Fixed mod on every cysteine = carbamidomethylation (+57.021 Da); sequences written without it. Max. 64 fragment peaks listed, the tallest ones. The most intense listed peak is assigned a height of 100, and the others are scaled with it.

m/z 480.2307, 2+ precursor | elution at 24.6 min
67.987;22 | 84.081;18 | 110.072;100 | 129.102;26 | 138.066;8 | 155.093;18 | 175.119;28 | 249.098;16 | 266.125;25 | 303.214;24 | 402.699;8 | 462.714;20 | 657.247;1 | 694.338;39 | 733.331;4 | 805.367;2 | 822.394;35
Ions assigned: 84.08 (immonium K-NH3), 110.07 (immonium H), 175.12 (y1), 249.10 (b2-NH3), 266.13 (b2), 303.21 (y2), 402.70 (y6-H2O++), 657.25 (b5), 694.34 (y5), 805.37 (y6-NH3), 822.39 (y6)
Interpretation: HQMMEKR, 99%
Modified residues: none
Elemental formula: C38H66N14O11S2
Calculated monoisotopic mass: 958.4477 Da
Matched intensity: 75%
Backbone bonds with an ion: 4 of 6
Species: Pseudomonas putida
Neutral mass: 958.447 Da

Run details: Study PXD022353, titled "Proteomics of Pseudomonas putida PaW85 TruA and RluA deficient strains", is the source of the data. The biological source of the sample is Pseudomonas putida KT2440. Proteins were cut into peptides with trypsin. Mass spectrometer: LTQ Orbitrap XL.